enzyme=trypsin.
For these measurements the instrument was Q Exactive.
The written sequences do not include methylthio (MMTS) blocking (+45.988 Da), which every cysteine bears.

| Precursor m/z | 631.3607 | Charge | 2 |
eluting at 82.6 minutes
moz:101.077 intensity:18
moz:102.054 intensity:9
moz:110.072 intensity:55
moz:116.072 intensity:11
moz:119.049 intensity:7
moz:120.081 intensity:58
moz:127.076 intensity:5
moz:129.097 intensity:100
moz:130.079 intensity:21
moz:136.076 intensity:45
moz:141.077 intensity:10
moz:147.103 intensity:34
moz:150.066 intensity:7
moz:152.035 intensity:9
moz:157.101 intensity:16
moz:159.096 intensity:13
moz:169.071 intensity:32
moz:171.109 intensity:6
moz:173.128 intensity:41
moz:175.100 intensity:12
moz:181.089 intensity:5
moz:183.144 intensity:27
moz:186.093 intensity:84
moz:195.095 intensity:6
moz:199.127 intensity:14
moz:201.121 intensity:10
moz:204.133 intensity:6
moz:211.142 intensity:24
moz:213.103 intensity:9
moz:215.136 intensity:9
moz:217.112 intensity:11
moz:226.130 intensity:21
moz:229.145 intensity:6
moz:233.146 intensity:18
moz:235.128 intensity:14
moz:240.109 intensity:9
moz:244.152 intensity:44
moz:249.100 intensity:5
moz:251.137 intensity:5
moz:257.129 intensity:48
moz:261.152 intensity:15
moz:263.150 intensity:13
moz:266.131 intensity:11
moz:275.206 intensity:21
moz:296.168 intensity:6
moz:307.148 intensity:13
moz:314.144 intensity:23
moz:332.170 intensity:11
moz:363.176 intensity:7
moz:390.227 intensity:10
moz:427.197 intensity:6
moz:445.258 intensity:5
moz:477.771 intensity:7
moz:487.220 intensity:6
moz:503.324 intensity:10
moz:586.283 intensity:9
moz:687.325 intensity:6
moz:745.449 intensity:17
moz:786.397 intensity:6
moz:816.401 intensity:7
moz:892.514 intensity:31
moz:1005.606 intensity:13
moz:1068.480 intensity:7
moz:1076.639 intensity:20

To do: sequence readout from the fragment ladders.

With a charge of 2+, the precursor at m/z 631.3607 amounts to 1260.707 Da as a neutral molecule.

In the y series, reading runs from the C-terminus and begins at water plus a proton (19.018):
y2 275.206: +256.188 = perhaps K + K
y3 390.227: +115.021 = D
y4 503.324: +113.097 = L/I
y6 745.449: +242.125 = possibly E + L/I, or K + N (order not shown)
y7 892.514: +147.065 = F
y8 1005.606: +113.092 = L/I
y9 1076.639: +71.033 = A
Between the last y ion and the whole peptide (MH+): 185.08 = possibly A + N, or G + Q (order not shown)

From these steps alone: <185.08>ALF<242.125>LD<256.188>. L is written for L/I.

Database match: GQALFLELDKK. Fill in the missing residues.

185.08 Da is GQ, whose residues add up to 185.080.
242.125 Da is LE, whose residues add up to 242.127.
256.188 Da is KK, whose residues add up to 256.190.
Its calculated mass is 1260.708 Da, and the precursor gives 1260.707.

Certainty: secure, 99%
Peak annotations:
  102.05 imm(E)
  120.08 imm(F)
  257.13 b3
  275.21 y2
  390.23 y3
  503.32 y4
  745.45 y6
  892.51 y7
  1005.61 y8
  1076.64 y9